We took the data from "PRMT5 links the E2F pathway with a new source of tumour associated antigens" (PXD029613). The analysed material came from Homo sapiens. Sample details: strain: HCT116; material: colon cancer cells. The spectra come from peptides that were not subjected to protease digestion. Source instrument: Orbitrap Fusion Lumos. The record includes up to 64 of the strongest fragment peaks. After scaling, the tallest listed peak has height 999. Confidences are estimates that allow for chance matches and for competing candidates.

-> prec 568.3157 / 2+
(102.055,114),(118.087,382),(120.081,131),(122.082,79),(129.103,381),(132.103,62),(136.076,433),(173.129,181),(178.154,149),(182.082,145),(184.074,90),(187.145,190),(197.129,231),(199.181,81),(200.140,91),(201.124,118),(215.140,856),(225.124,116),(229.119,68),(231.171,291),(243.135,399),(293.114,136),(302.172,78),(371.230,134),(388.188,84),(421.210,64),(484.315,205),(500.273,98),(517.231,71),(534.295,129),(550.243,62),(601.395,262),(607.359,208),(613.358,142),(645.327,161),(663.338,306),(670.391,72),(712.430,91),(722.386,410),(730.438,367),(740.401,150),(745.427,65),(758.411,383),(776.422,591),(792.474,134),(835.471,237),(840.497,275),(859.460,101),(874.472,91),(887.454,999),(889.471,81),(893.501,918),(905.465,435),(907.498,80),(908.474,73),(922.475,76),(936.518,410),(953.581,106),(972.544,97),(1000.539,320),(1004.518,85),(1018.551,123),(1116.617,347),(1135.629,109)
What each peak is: 118.087 y1+, 231.171 y2+, 601.395 y5+, 730.438 y6+, 893.501 y7+, 243.135 b2+, 663.338 b5+, 776.422 b6+, 905.465 b7+, 1018.551 b8+, 712.430 y6-H2O+, 225.124 b2-H2O+, 388.188 b3-H2O+, 517.231 b4-H2O+, 645.327 b5-H2O+, 758.411 b6-H2O+, 887.454 b7-H2O+, 1000.539 b8-H2O+, 102.055 a1+, 215.140 a2+, 1135.629 parent+, 293.114 YE internal, 371.230 EKL internal, 421.210 YEK internal, 484.315 KLEL internal, 500.273 EKLE internal, 534.295 LYEK internal, 136.076 imm Y
ID: ELYEKLELV
Match confidence: 0.99
Formula: C53H86N10O17
Calculated mass: 1134.6172 Da
Precursor mass error: -0.3 ppm
Cleavages seen: 7 of 8
Protein: Cyclin-dependent kinase 9 (CDK9, P50750)
Location: 260-268
Taxon: Homo sapiens
Residues the ladder does not order: E1-L2
Likely also present: SLTIDGIRYV (2+, m/z 568.82): 201.124 b2+, 302.172 b3+, 607.359 y5+, 722.386 y6+, 835.471 y7+, 936.518 y8+